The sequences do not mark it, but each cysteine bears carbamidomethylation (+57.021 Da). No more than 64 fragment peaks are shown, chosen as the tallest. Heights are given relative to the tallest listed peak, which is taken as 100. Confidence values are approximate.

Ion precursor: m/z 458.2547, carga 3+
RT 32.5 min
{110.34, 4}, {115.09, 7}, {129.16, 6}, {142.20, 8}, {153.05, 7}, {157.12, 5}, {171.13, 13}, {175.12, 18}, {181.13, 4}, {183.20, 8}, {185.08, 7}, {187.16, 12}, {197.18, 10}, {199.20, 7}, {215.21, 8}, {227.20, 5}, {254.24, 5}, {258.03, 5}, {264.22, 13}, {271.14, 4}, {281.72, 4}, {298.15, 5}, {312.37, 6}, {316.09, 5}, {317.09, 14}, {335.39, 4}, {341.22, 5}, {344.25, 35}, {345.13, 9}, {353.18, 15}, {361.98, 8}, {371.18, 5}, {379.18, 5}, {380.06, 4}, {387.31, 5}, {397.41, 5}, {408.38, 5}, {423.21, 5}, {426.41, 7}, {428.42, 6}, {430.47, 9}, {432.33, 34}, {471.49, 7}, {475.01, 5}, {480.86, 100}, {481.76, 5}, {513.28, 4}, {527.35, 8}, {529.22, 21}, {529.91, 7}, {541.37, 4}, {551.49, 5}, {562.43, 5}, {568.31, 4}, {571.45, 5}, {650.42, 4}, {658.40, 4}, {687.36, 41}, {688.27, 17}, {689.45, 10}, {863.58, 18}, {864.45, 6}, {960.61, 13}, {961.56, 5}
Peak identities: [(480.86, "y8(2+)"), (432.33, "y7(2+)"), (529.22, "y9(2+)"), (863.58, "y7"), (175.12, "y1"), (960.61, "y8"), (187.16, "a2"), (197.18, "b2-H2O"), (215.21, "b2"), (864.45, "y7 isotope"), (312.37, "y2"), (961.56, "y8 isotope"), (562.43, "y4"), (475.01, "b9(2+)")]
Proposed sequence: ITTPPPGFHLHR, probability 0.99
PTMs: none; Molecular formula: C64H97N19O15; Calculated monoisotopic mass: 1371.7412 Da; Bond coverage: 8 of 11; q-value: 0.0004; Precursor neutral mass: 1371.742 Da

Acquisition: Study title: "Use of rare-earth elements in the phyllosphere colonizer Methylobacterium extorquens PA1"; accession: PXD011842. Source species: Methylorubrum extorquens PA1. Sample details: strain: PA1; material: bacterial cells. Protein cleavage by trypsin. Instrument: Orbitrap Fusion (fragmentation by HCD). Fragment masses are of low resolution, good to about 0.5 m/z.